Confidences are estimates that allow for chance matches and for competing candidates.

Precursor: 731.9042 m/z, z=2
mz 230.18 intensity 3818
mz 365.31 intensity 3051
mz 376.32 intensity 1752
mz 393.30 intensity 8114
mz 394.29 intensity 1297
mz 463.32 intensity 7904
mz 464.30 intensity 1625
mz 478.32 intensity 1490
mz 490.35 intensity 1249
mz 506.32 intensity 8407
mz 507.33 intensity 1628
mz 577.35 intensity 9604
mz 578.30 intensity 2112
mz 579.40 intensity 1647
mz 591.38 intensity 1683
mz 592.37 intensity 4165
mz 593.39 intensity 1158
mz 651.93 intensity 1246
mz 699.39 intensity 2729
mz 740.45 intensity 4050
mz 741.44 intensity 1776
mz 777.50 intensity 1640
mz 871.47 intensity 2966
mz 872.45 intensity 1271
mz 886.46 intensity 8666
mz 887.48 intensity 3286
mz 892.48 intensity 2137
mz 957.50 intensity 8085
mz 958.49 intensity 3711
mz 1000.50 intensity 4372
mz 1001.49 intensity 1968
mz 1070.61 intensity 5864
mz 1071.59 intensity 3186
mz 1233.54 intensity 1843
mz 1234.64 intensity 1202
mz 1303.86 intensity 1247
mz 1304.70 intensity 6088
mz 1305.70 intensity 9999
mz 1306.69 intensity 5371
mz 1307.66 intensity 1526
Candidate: (+229.16)-YLAYMESK(+229.16)
Probability: 99%
Modified residues: a TMT 6/10/11-plex tag on the N-terminus and a TMT 6/10/11-plex tag on K8
Formula: C62[13C]8H109N11[15N]2O18S
Monoisotopic mass: 1461.7943 Da
Precursor mass error: -0.3 ppm
Protein match: Lysine-specific demethylase 4C (KDM4C, Q9H3R0)
Taxon: Homo sapiens
Residues the ladder does not order: none
Explained peaks: 365.31 (a1); 376.32 (y1); 393.30 (b1); 394.29 (b1 M+1); 463.32 (y2); 464.30 (y2 M+1); 478.32 (a2); 506.32 (b2); 507.33 (b2 M+1); 577.35 (b3); 578.30 (b3 M+1); 592.37 (y3); 593.39 (y3 M+1); 740.45 (b4); 741.44 (b4 M+1); 871.47 (b5); 872.45 (b5 M+1); 886.46 (y5); 887.48 (y5 M+1); 957.50 (y6); 958.49 (y6 M+1); 1000.50 (b6); 1001.49 (b6 M+1); 1070.61 (y7); 1071.59 (y7 M+1)

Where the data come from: The material is from Homo sapiens. The study asks how the histone demethylase KDM4C drives growth of KDM4C-amplified basal/triple-negative breast cancer, linking histone H3 tail clipping by cathepsin L to redox metabolism. Recorded for this sample: extract: KDM4C chromatin immunoprecipitation (RIME). Digested with trypsin. For these measurements the instrument was LTQ Orbitrap Velos and fragmentation was done by CID. Fragment masses are of low resolution, good to about 0.5 m/z.